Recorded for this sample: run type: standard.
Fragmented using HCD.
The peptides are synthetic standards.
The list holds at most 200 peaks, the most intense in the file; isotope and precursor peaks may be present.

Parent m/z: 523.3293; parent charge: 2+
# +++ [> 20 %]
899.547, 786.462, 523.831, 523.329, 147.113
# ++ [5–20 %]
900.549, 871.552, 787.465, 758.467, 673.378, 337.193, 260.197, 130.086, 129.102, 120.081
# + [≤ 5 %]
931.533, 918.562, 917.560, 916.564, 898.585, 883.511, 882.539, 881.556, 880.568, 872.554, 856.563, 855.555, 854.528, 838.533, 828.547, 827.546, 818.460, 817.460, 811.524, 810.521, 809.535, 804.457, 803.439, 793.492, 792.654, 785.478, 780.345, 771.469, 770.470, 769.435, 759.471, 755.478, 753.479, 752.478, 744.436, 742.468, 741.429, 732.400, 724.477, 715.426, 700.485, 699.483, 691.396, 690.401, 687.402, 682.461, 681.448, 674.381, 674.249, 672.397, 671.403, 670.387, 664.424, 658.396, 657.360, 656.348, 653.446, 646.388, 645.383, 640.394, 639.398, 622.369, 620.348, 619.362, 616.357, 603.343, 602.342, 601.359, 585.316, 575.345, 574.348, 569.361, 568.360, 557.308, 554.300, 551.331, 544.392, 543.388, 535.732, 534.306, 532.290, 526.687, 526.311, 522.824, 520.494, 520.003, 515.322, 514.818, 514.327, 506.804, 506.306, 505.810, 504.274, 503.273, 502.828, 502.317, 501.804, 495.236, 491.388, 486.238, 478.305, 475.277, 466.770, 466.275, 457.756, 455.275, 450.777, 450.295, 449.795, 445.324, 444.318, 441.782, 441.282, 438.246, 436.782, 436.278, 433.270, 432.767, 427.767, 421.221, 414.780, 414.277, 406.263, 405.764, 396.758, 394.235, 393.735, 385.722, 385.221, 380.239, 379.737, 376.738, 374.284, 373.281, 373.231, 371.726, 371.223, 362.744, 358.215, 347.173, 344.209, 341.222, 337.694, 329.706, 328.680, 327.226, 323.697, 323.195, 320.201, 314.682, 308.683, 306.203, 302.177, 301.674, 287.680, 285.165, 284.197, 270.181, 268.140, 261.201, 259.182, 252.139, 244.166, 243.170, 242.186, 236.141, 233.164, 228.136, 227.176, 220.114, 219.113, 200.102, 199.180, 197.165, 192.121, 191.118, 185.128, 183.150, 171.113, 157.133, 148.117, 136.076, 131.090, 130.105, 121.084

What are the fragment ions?
147.113: y1 +K, 260.197: y2 +I, 373.281: y3 +L, 444.318: y4 +A, 543.388: y5 +V, 699.483: y6 +R, 827.546: y7 +Q, 414.277: y7++, 898.585: y8 +A, 449.795: y8++, 219.113: b2 +FA, 347.173: b3 +Q, 503.273: b4 +R, 252.139: b4++, 602.342: b5 +V, 301.674: b5++, 673.378: b6 +A, 337.193: b6++, 786.462: b7 +L, 393.735: b7++, 899.547: b8 +I, 129.102: y1-H2O, 130.086: y1-NH3, 242.186: y2-H2O, 243.170: y2-NH3, 682.461: y6-NH3, 810.521: y7-NH3, 405.764: y7-NH3++, 881.556: y8-NH3, 441.282: y8-NH3++, 585.316: b5-NH3, 656.348: b6-NH3, 328.680: b6-NH3++, 769.435: b7-NH3, 385.221: b7-NH3++, 191.118: a2, 475.277: a4, 574.348: a5, 645.383: a6, 758.467: a7, 871.552: a8, 514.327: parent-H2O++, 514.818: parent-NH3++, 523.329: parent++, 157.133: internal-AL-CO, 171.113: internal-VA, 185.128: internal-AL, 199.180: internal-LI-CO, 200.102: internal-AQ, 227.176: internal-LI, 284.197: internal-VAL, 285.165: internal-QR, 455.275: internal-AQRV, 120.081: imm F, 121.084: imm F isotope, 130.105: y1-H2O isotope, 131.090: y1-NH3 isotope, 148.117: y1 isotope, 192.121: a2 isotope, 220.114: b2 isotope, 261.201: y2 isotope, 302.177: b5++ isotope, 337.694: b6++ isotope, 374.284: y3 isotope, 385.722: b7-NH3++ isotope, 394.235: b7++ isotope, 406.263: y7-NH3++ isotope, 414.780: y7++ isotope, 441.782: y8-NH3++ isotope, 445.324: y4 isotope, 450.295: y8++ isotope, 504.274: b4 isotope, 515.322: parent-NH3++ isotope, 523.831: parent++ isotope, 544.392: y5 isotope, 603.343: b5 isotope, 646.388: a6 isotope, 674.381: b6 isotope, 700.485: y6 isotope, 759.471: a7 isotope, 787.465: b7 isotope, 811.524: y7-NH3 isotope, 828.547: y7 isotope, 872.554: a8 isotope, 900.549: b8 isotope

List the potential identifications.
FAQRVALIK
How sure: 0.99
Other candidates: none in contention

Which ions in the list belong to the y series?
y1, y2, y3, y4, y5, y6, y7 and y8.

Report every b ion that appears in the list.
b2, b3, b4, b5, b6, b7 and b8.